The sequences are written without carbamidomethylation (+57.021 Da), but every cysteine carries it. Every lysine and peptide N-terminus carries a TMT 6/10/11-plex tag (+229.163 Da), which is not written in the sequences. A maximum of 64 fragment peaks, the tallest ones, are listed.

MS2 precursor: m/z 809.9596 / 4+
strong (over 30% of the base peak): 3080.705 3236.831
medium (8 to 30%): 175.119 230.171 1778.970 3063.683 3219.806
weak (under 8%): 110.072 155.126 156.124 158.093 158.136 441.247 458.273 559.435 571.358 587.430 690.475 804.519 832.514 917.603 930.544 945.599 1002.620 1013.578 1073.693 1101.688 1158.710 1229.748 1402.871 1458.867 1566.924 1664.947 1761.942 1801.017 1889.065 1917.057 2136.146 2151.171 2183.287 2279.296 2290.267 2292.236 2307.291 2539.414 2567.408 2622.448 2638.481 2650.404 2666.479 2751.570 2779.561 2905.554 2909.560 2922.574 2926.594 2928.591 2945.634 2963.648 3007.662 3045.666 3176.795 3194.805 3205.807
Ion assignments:
* 175.119 = y_1 +R
* 458.273 = y_4 +PSV
* 571.358 = y_5 +L
* 930.544 = y_8 +PYV
* 1458.867 = y_11 +NGK
* 2136.146 = y_17
* 2292.236 = y_19 +GV
* 2650.404 = y_22 +MNL
* 587.430 = b_1 +K
* 832.514 = b_3 +MN
* 945.599 = b_4 +L
* 1002.620 = b_5 +G
* 1101.688 = b_6 +V
* 1158.710 = b_7 +G
* 1229.748 = b_8 +A
* 1778.970 = b_12
* 2307.291 = b_15 +NGK
* 2567.408 = b_17 +PY
* 2666.479 = b_18 +V
* 2779.561 = b_19 +L
* 2963.648 = b_21 +PS
* 158.093 = y_1-NH3
* 441.247 = y_4-NH3
* 1761.942 = b_12-NH3
* 2290.267 = b_15-NH3
* 2945.634 = b_21-H2O
* 3045.666 = b_22-NH3
* 559.435 = a_1
* 690.475 = a_2
* 804.519 = a_3
* 917.603 = a_4
* 1073.693 = a_6
* 2279.296 = a_15
* 2539.414 = a_17
* 2638.481 = a_18
* 2751.570 = a_19
* 3236.831 = precursor
* 230.171 = whole tag
Putative peptide: KMNLGVGAYRDDNGKPYVLPSVR
P(correct): 99%
Mods: only the fixed ones
Theoretical neutral mass: 3235.8108 Da
Precursor mass error: -0.5 ppm
Backbone bonds with an ion: 14 of 22
Protein's organism: Homo sapiens
Neutral mass: 3235.809 Da
Order not fixed by the main ion series: M2-N3, Y9-D12, N13-K15, P16-Y17, P20-S21

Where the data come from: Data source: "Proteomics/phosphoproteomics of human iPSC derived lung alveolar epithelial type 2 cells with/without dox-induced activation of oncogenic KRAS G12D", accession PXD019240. This sample is of Homo sapiens origin. Digest: trypsin. Tandem mass spectra were obtained on Q Exactive HF-X. Where isotope peaks gave a fragment's charge, it was converted to its singly charged m/z.